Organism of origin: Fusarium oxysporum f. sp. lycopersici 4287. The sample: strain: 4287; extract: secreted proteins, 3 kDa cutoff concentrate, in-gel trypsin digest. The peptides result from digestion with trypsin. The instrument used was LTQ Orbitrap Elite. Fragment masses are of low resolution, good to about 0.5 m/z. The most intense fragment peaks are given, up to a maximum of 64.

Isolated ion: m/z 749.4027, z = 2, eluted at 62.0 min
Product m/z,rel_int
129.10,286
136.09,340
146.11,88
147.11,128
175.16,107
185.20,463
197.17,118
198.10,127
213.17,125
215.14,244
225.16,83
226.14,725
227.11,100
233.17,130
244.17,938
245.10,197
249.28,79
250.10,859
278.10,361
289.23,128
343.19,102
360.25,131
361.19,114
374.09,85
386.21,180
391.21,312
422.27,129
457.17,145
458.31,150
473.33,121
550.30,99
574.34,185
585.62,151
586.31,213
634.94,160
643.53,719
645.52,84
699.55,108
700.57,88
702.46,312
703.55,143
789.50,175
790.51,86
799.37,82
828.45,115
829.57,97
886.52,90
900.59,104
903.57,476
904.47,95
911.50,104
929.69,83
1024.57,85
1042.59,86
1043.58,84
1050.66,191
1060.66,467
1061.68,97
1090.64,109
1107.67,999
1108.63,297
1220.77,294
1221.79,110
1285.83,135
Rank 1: LVPQC[Carbamidomethyl]AELETLPK [99%]
Modifications: carbamidomethylation on C5 | Theoretical neutral mass: 1496.7909 Da | Precursor mass error: -0.0 ppm | Matched intensity: 33% | Bonds covered: 7 of 12 | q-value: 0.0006 | Protein: DUF7907 domain-containing protein (FOXG_07845, A0A0J9V255) | Location: 197-209 | Neutral mass: 1496.791 Da | Order taken from the database: L1-V2, P3-Q4, A6-L8, T10-L11
Labelled peaks:
y1	147.11
y2	244.17
y4	458.31
y8	900.59
y9	1060.66
y11	1285.83
y11²⁺	643.53
b2	213.17
b8	911.50
y1-H2O	129.10
y2-H2O	226.14
y9-H2O	1042.59
a2	185.20
y9 M+1	1061.68